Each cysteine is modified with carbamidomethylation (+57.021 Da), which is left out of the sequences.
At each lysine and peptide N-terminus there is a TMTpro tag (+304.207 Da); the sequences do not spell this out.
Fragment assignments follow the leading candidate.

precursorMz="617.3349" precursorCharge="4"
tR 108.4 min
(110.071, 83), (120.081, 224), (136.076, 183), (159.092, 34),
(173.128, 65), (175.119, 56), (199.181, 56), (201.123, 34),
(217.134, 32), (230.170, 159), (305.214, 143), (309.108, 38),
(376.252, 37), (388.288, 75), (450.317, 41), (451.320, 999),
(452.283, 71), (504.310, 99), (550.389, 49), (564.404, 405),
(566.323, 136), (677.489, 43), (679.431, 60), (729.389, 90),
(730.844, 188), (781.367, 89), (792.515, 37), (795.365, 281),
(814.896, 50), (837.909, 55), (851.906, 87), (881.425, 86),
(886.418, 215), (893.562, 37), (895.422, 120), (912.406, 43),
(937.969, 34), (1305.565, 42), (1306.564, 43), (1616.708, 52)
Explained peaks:
y1	451.320
y2	564.404
y3	677.489
b1	452.283
b2	566.323
b3	729.389
b9(2+)	730.844
b10(2+)	795.365
b11(2+)	851.906
b12(2+)	895.422
b12-18(2+)	886.418
int(LS-28)	173.128
int(LS)	201.123
imm(F)	120.081
imm(Y)	136.076
whole tag	305.214
Best hit: FNYMAEREDELSLIK, confident
Mods: only the fixed ones; Elemental formula: C98[13C]14H178N22[15N]4O33S; Precursor error: -0.7 ppm; Share of listed intensity explained: 70%; Bonds covered: 9 of 14; Source protein: SH2/SH3 adapter protein NCK1 (NCK1, P16333); Residues: 115-129

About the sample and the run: Species sampled: Homo sapiens. Proteolytic enzyme: trypsin. Spectra from Orbitrap Exploris 480, fragmentation method HCD.